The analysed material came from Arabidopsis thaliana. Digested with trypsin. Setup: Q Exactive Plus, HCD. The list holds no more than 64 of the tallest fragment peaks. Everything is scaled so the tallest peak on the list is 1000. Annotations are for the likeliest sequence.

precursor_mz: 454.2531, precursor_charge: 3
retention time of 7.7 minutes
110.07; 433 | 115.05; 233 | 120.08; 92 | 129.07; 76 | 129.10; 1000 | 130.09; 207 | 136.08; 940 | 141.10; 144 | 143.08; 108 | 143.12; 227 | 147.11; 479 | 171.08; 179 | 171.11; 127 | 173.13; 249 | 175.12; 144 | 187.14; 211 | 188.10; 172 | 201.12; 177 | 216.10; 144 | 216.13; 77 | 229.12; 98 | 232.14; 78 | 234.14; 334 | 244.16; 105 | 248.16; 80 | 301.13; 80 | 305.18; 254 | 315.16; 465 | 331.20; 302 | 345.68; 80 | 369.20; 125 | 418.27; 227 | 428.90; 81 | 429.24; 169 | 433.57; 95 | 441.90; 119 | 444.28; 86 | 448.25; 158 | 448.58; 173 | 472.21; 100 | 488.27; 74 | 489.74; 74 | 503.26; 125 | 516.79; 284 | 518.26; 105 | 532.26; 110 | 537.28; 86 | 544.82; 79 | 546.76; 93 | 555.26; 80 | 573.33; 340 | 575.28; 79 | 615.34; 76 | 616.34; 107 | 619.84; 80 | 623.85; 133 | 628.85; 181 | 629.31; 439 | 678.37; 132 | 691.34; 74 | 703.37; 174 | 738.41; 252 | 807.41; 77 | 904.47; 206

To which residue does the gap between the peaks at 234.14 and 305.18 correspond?
The separation is 71.04, consistent with alanine (A) at residue mass 71.04.

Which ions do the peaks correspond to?
147.11 is y1 +K, 234.14 is y2 +S, 305.18 is y3 +A, 418.27 is y4 +I, 904.47 is y7 +DEK[GG], 516.79 is y8++ +K, 573.33 is y9++ +I, 623.85 is y10++ +T, 216.10 is b2 +NT, 129.10 is y1-H2O, 130.09 is y1-NH3, 216.13 is y2-H2O, 201.12 is y4-NH3++, 615.34 is y10-NH3++, 188.10 is a2, 448.25 is precursor-H2O+++, 448.58 is precursor-NH3+++

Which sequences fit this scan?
{"NTIKDEK[GG]IASK": 0.98}